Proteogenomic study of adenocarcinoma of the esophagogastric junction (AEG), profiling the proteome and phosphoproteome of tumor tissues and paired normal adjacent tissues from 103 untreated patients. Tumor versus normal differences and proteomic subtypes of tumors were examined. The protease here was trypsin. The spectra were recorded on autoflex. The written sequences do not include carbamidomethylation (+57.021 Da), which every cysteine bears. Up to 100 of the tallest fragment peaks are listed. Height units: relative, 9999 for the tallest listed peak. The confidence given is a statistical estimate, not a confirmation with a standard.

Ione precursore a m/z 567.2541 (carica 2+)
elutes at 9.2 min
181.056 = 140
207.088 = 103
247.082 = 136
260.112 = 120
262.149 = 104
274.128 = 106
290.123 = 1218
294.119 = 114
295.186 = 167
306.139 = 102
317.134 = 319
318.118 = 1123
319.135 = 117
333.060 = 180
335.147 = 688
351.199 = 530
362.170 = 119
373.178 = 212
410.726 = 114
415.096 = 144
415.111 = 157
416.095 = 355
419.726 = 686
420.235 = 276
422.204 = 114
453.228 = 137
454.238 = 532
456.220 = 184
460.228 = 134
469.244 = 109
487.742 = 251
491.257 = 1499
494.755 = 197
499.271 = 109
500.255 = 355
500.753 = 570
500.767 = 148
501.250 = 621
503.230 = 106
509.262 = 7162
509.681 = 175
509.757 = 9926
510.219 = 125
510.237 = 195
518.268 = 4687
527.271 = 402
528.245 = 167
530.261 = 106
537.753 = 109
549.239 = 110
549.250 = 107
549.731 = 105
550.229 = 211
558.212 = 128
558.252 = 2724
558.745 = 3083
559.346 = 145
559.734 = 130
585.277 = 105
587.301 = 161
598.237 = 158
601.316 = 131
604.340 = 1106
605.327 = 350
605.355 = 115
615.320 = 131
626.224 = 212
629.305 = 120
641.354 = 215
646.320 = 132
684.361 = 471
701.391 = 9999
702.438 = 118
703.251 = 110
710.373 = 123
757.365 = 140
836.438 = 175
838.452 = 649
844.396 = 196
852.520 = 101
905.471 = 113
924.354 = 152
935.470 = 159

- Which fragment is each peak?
  y(2): 262.149
y(4): 491.257
y(5): 604.340
y(6): 701.391
y(6)++: 351.199
y(7): 838.452
y(7)++: 419.726
y(8)++: 503.230
y(3)-NH3: 373.178
y(6)-NH3: 684.361
y(7)-H2O++: 410.726
y(8)-H3PO4++: 454.238
b(3)-H3PO4: 335.147
b(3)-H2O: 415.111
b(3)-NH3: 416.095
b(5)-NH3: 626.224
b(6)-H3PO4: 646.320
prec-H3PO4++: 518.268
prec-H2O++: 558.252
prec-NH3++: 558.745

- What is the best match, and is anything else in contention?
  QS[+79.9663]HPLTQSR
Certainty: near certain
Runners-up: nothing close

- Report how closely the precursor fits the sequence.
  Error in ppm: -7.9 (calculated m/z 567.2586).

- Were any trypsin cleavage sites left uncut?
  None present.